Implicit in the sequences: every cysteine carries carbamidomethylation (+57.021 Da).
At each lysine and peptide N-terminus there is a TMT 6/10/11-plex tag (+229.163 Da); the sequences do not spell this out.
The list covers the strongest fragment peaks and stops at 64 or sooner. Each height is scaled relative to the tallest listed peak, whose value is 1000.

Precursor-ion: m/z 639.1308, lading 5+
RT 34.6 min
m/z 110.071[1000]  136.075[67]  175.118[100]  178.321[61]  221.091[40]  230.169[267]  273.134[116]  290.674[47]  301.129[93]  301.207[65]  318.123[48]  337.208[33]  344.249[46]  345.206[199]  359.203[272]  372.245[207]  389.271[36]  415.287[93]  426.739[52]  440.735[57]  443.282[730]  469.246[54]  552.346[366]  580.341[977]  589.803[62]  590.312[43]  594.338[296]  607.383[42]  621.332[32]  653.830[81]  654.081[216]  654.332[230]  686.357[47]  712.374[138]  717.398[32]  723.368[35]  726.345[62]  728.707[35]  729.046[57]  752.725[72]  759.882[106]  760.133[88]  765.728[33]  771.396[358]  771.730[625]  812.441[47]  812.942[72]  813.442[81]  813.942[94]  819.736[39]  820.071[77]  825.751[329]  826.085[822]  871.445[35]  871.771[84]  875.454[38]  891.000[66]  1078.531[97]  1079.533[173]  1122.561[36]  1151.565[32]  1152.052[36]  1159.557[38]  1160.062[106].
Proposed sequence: AAAHHYGAQCDKPNKEFMLCR (99%)
Modified residues: only the fixed ones
Molecular formula: C130[13C]12H222N37[15N]3O37S3
Mass error: -0.6 ppm
Backbone bonds with an ion: 12 of 20
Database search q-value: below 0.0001
Measured neutral mass: 3190.618 Da
Stretches of unproven order: Q9-D11, P13-E16, F17-C20
Ion assignments:
y1 +R: 175.12
y5: 726.35
y9²⁺: 712.37
y10²⁺ +K: 891.00
y10³⁺: 594.34
y13³⁺ +QCD: 728.71
y15³⁺ +GA: 771.40
y16³⁺ +Y: 825.75
y17³⁺ +H: 871.45
b1 +A: 301.21
b2 +A: 372.25
b3 +A: 443.28
b4 +H: 580.34
b4²⁺: 290.67
b5 +H: 717.40
b5²⁺: 359.20
b6²⁺ +Y: 440.74
b7²⁺ +G: 469.25
y2-NH3: 318.12
a2: 344.25
a3: 415.29
a4: 552.35
internal YG: 221.09
internal HY-CO: 273.13
internal HY: 301.13
H immonium: 110.07
Y immonium: 136.08
cleaved tag: 230.17
y13³⁺ iso1: 729.05
y15³⁺ iso1: 771.73
y16³⁺ iso1: 826.09

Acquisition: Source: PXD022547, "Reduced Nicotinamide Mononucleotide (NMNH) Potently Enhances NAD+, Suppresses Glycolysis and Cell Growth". The sample was prepared from Homo sapiens. Sample conditions: material: cultured cells. Cleavage enzyme: trypsin. Instrument used: Orbitrap Fusion Lumos. Fragmentation used: HCD.